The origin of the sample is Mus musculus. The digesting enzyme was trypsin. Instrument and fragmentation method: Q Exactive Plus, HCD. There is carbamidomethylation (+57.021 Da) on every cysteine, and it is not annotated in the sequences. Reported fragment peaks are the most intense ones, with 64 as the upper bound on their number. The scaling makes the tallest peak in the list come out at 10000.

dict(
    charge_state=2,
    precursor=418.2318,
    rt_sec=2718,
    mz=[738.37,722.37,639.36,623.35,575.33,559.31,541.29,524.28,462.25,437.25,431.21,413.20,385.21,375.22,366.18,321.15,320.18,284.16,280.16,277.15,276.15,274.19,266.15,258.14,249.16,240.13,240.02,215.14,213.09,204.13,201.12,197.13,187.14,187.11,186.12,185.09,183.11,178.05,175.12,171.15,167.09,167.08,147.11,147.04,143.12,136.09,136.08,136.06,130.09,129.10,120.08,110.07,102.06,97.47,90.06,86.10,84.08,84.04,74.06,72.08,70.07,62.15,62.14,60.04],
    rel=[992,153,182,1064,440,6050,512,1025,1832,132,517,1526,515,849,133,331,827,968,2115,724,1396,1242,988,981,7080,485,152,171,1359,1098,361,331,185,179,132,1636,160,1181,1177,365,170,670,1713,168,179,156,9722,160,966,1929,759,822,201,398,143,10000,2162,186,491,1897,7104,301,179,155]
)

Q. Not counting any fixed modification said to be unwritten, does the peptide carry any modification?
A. No, none to report.

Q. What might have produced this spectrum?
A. LYPSVEK
Estimated confidence: 0.99

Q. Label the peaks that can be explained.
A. immonium L/I at 86.10, immonium Y at 136.08, immonium P at 70.07, a2 at 249.16, y5 at 559.31, immonium K-NH3 at 84.08, y5 2+ at 280.16, y1-H2O at 129.10, immonium V at 72.08, y4 at 462.25, y1 at 147.11, PS internal at 185.09, PSVE internal at 413.20, y2 at 276.15, PSV-H2O internal at 266.15, y2-H2O at 258.14, PSV internal at 284.16, y1-NH3 at 130.09, y3 at 375.22, b2 at 277.15, PS-H2O internal at 167.08, y5-H2O at 541.29, immonium E at 102.06, immonium E-H2O at 84.04, SV internal at 187.11, immonium S at 60.04, y6 at 722.37

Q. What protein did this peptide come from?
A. Mitochondrial fission process protein 1 (Mtfp1, Q9CRB8), residues 156 to 162.

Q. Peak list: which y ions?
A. y1, y2, y3, y4, y5 and y6.

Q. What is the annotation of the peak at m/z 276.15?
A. Peak at m/z 276.15, assigned y2: the last 2 residues (EK), charge 1+.